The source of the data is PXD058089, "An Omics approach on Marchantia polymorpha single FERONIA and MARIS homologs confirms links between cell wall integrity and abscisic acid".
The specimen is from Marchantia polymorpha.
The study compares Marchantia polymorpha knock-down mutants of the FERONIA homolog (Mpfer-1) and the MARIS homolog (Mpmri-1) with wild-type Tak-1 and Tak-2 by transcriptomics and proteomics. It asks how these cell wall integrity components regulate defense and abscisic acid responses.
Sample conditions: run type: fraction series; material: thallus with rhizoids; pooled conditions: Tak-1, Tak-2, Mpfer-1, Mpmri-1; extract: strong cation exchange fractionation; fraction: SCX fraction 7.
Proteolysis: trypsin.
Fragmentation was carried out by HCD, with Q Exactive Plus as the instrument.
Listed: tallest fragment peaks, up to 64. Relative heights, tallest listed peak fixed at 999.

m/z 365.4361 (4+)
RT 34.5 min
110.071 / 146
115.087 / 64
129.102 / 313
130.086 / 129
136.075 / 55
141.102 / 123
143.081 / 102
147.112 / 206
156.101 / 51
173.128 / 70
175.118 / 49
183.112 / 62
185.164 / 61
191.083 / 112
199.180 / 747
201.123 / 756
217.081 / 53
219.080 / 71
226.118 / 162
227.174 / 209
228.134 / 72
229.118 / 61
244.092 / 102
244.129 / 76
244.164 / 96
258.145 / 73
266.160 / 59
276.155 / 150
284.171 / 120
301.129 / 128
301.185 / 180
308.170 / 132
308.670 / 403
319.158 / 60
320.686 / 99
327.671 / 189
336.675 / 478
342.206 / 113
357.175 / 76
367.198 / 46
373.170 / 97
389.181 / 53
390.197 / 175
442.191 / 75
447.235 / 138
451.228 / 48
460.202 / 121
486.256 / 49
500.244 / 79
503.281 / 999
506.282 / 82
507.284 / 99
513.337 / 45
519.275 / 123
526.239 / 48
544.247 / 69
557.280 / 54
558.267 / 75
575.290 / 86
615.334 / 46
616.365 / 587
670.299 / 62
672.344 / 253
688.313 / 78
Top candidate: DLDKDTVPQYHK
Confidence: 99%
Formula: C64H99N17O22
Calculated monoisotopic mass: 1457.7151 Da
Precursor error: +0.2 ppm
Share of listed intensity explained: 34%
Bond coverage: 7 of 11
Measured neutral mass: 1457.715 Da
Matched peaks: 147.112 (y1), 284.171 (y2), 447.235 (y3), 575.290 (y4), 672.344 (y5), 336.675 (y5 2+), 229.118 (b2), 688.313 (b6), 129.102 (y1-H2O), 130.086 (y1-NH3), 266.160 (y2-H2O), 557.280 (y4-H2O), 558.267 (y4-NH3), 670.299 (b6-H2O), 201.123 (a2), 389.181 (int(PQY)), 460.202 (int(DKDT)), 526.239 (int(PQYH)), 110.071 (imm. H), 136.075 (imm. Y)